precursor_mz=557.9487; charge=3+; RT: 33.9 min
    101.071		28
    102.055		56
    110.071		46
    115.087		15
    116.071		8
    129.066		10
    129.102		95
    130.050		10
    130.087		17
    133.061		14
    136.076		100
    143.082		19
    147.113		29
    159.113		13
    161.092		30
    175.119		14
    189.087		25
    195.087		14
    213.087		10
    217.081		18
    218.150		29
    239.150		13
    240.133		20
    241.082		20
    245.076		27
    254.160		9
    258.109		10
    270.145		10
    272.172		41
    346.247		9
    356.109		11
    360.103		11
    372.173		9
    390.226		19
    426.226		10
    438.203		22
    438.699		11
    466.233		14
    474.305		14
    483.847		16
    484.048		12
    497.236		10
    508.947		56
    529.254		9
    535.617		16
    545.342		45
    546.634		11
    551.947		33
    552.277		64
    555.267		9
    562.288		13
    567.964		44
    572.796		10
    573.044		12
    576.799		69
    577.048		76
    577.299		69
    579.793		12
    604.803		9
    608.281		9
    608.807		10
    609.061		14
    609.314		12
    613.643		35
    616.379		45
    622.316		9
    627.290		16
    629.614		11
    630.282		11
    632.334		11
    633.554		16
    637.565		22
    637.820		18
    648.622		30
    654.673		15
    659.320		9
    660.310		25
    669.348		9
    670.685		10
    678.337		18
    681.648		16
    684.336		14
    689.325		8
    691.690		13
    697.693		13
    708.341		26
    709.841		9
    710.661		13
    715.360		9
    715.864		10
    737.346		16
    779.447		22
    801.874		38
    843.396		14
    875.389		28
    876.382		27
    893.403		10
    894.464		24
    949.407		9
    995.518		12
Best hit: QKAGEYTDYAAQKAK
Match confidence: 0.99
Theoretical neutral mass: 1670.8264 Da | Error: -1.3 ppm | Share of listed intensity explained: 40% | Precursor neutral mass: 1670.824 Da
Explained peaks: y1 (147.113) | y2 (218.150) | y3 (346.247) | y4 (474.305) | y5 (545.342) | y6 (616.379) | y7 (779.447) | y7++ (390.226) | y8 (894.464) | y9 (995.518) | y10++ (579.793) | y13++ (708.341) | b8 (893.403) | y1-H2O (129.102) | y1-NH3 (130.087) | b2-H2O (239.150) | b2-NH3 (240.133) | b5-NH3 (497.236) | b6-H2O (659.320) | b6-NH3 (660.310) | b8-H2O (875.389) | b8-NH3 (876.382) | b8-H2O++ (438.203) | a1 (101.071) | precursor-H2O+++ (551.947) | precursor-NH3+++ (552.277) | int. AGE (258.109) | imm. E (102.055) | imm. Y (136.076)

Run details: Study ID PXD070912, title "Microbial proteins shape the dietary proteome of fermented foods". Sample details: material: tempeh; extract: SDS lysate, S-Trap tryptic peptides. Digested with trypsin. Spectra from Orbitrap Exploris 480, fragmentation method HCD.